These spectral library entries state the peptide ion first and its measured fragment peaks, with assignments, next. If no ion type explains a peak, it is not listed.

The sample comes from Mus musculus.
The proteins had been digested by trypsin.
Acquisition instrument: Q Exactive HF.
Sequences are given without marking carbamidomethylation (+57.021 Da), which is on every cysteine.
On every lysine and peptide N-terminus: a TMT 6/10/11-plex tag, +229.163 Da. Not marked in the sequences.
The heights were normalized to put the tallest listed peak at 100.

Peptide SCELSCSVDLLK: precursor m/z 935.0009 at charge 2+
133.043 / 17 (Imm-C(cam))
230.171 / 100 (whole tag)
289.208 / 8 (a1)
317.203 / 13 (b1)
376.277 / 49 (y1)
449.238 / 7 (a2)
477.235 / 9 (b2)
489.361 / 17 (y2)
523.794 / 11 (y7-NH3^2+)
578.282 / 16 (a3)
602.446 / 24 (y3)
606.278 / 32 (b3)
691.367 / 7 (a4)
717.474 / 9 (y4)
719.361 / 16 (b4)
806.393 / 11 (b5)
903.574 / 4 (y6)
938.428 / 7 (a6)
966.428 / 6 (b6)
1035.444 / 4 (b7-H2O)
1053.458 / 9 (b7)
1150.634 / 4 (y8)
1267.553 / 29 (b9)
1380.639 / 7 (b10)
Assignment confidence: firm

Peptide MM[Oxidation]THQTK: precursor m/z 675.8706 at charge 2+
110.072 / 20 (Imm-H)
230.171 / 100 (whole tag)
333.215 / 8 (a1)
361.211 / 13 (b1)
376.276 / 31 (y1)
444.249 / 9 (b2-CH4SO)
477.325 / 20 (y2)
545.296 / 8 (b3-CH4SO)
588.355 / 5 (y3-NH3)
605.384 / 17 (y3)
643.870 / 42 (precursor-CH4SO^2+)
682.355 / 11 (b4-CH4SO)
742.444 / 19 (y4)
810.412 / 9 (b5-CH4SO)
843.489 / 5 (y5)
926.523 / 7 (y6-CH4SO)
Assignment confidence: good

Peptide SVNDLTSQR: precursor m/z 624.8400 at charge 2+
101.072 / 7 (Imm-Q)
112.088 / 8 (Imm-R-NH3)
158.093 / 10 (y1-NH3)
175.119 / 41 (y1)
216.098 / 10 (SQ internal)
230.171 / 100 (whole tag)
286.152 / 9 (y2-NH3)
289.208 / 12 (a1)
303.178 / 6 (y2)
317.203 / 28 (b1)
373.184 / 10 (y3-NH3)
388.277 / 10 (a2)
390.210 / 6 (y3)
416.271 / 16 (b2)
474.231 / 5 (y4-NH3)
491.258 / 6 (y4)
502.320 / 5 (a3)
530.315 / 19 (b3)
586.334 / 7 (y5-H2O)
587.316 / 6 (y5-NH3)
604.343 / 88 (y5)
645.342 / 65 (b4)
701.360 / 5 (y6-H2O)
719.370 / 12 (y6)
758.426 / 15 (b5)
833.413 / 5 (y7)
859.473 / 5 (b6)
Assignment confidence: good

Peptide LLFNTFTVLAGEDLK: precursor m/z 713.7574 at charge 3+
102.056 / 3 (Imm-E)
120.081 / 100 (Imm-F)
157.134 / 6 (LA-CO internal)
173.129 / 8 (TV-CO internal)
185.129 / 5 (LA internal)
185.165 / 4 (VL-CO internal)
187.072 / 6 (GE internal)
198.088 / 5 (NT-H2O internal)
201.124 / 7 (TV internal)
213.160 / 4 (VL internal)
216.098 / 3 (NT internal)
221.129 / 10 (TF-CO internal)
230.171 / 53 (whole tag)
231.113 / 18 (TF-H2O internal)
249.124 / 6 (TF internal)
262.119 / 4 (FN internal)
302.099 / 7 (GED internal)
315.260 / 8 (a1)
343.255 / 29 (b1)
373.136 / 3 (AGED internal)
376.276 / 68 (y1)
428.343 / 4 (a2)
456.339 / 58 (b2)
489.361 / 71 (y2)
575.413 / 5 (a3)
603.408 / 53 (b3)
604.385 / 29 (y3)
689.457 / 7 (a4)
715.420 / 3 (y4-H2O)
717.452 / 83 (b4)
733.431 / 12 (y4)
790.446 / 51 (y5)
800.489 / 25 (b5-H2O)
818.499 / 68 (b5)
861.490 / 30 (y6)
937.573 / 7 (a6)
947.559 / 5 (b6-H2O)
965.569 / 18 (b6)
974.575 / 10 (y7)
1038.623 / 4 (a7)
1048.605 / 56 (b7-H2O)
1066.616 / 19 (b7)
1147.673 / 5 (b8-H2O)
1165.684 / 5 (b8)
Assignment confidence: firm

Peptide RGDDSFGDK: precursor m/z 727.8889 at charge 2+
112.087 / 3 (Imm-R-NH3)
230.171 / 100 (whole tag)
376.276 / 64 (y1)
386.272 / 18 (b1)
443.293 / 4 (b2)
491.304 / 3 (y2)
541.294 / 12 (b3-NH3)
548.324 / 9 (y3)
558.321 / 29 (b3)
656.322 / 21 (b4-NH3)
673.348 / 50 (b4)
695.394 / 5 (y4)
718.883 / 3 (precursor-H2O^2+)
719.376 / 20 (precursor-NH3^2+)
719.876 / 22 (precursor-NH3^2+ isotope)
743.350 / 4 (b5-NH3)
782.426 / 21 (y5)
897.455 / 8 (y6)
964.471 / 3 (b7)
965.469 / 3 (b7 isotope)
1061.482 / 3 (b8-H2O)
1062.474 / 12 (b8-NH3)
1069.500 / 5 (y8)
1070.505 / 6 (y8 isotope)
1079.498 / 28 (b8)
Assignment confidence: firm

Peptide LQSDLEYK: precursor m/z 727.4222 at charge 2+
136.076 / 4 (Imm-Y)
230.171 / 100 (whole tag)
315.260 / 18 (a1)
331.125 / 2 (QSD internal)
343.255 / 23 (b1)
376.277 / 19 (y1)
443.320 / 4 (a2)
471.315 / 12 (b2)
530.351 / 3 (a3)
539.340 / 19 (y2)
558.346 / 3 (b3)
650.373 / 1 (y3-H2O)
668.383 / 7 (y3)
673.374 / 34 (b4)
781.469 / 15 (y4)
786.458 / 8 (b5)
887.510 / 4 (a6)
896.493 / 2 (y5)
915.501 / 13 (b6)
983.530 / 6 (y6)
1050.567 / 2 (a7)
1078.562 / 3 (b7)
1093.573 / 1 (y7-H2O)
1094.553 / 3 (y7-NH3)
1111.582 / 3 (y7)
Assignment confidence: firm